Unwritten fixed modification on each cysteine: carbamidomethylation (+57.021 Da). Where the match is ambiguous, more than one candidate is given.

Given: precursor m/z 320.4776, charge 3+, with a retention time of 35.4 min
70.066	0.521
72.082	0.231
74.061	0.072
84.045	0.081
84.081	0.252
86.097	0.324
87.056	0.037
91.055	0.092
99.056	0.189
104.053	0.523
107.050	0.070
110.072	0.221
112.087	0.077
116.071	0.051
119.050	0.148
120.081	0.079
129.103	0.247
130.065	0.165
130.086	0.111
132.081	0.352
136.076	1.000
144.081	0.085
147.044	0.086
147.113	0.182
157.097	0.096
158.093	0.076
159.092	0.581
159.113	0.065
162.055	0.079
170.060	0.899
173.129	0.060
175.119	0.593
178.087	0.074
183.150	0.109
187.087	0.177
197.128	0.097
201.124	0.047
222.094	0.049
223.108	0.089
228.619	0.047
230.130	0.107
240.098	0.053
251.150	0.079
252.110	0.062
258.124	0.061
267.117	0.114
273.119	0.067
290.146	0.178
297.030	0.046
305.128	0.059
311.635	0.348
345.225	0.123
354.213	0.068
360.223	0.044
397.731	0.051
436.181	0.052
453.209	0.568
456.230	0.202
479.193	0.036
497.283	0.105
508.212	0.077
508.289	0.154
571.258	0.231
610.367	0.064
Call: AWMDGSHR, almost certain
Formula: C40H58N14O12S; Calculated monoisotopic mass: 958.4079 Da; Mass error: +3.2 ppm; Bond coverage: 4 of 7; Source protein: Prolow-density lipoprotein receptor-related protein 1 (Lrp1, Q91ZX7); Position in protein: 683-690
Peak annotations: 104.053 -> imm. M, 110.072 -> imm. H, 112.087 -> imm. R-NH3, 158.093 -> y1-NH3, 159.092 -> imm. W, 175.119 -> y1, 228.619 -> y4++, 230.130 -> a2, 258.124 -> b2, 436.181 -> y7-NH3++, 456.230 -> y4, 571.258 -> y5

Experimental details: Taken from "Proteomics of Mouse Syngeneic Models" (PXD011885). Sample source (organism): Mus musculus. Sample conditions: strain: LLCsr; tumor type: lung cancer; extract: membrane-enriched fraction. Digestion of the proteins employed trypsin. Recorded with HCD fragmentation (instrument: Q Exactive).